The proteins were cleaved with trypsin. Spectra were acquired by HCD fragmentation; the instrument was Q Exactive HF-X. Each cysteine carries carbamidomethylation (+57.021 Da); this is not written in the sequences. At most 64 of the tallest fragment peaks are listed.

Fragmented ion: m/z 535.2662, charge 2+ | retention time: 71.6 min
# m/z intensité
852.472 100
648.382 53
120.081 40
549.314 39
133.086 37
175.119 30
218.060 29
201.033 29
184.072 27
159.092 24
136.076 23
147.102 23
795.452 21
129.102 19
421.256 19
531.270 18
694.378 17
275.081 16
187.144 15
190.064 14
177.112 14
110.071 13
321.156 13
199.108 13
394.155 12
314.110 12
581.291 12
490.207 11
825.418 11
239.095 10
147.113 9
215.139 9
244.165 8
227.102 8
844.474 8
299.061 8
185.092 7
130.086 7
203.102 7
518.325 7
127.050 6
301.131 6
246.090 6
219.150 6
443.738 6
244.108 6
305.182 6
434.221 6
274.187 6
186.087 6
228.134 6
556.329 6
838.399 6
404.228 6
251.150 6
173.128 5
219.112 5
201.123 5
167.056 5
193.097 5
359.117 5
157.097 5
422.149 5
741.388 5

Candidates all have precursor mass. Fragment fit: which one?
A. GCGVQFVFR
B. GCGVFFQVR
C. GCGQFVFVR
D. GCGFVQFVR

Chosen: D (GCGFVQFVR). Per candidate, the matched b and y ions number 6 for A, 7 for B, 7 for C and 10 for D.

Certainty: 0.99
Explained peaks:
mz,ion
175.119,y1
274.187,y2
421.256,y3
549.314,y4
648.382,y5
795.452,y6
852.472,y7
218.060,b2
275.081,b3
422.149,b4
404.228,y3-NH3
190.064,a2
394.155,a4
228.134,int(VQ)
120.081,F immonium
Likely also present: GGMMLFEASK (2+, m/z 535.75): y1 147.113, b3 246.090, y3 305.182, y4 434.221, y5 581.291, y6 694.378, y7 825.418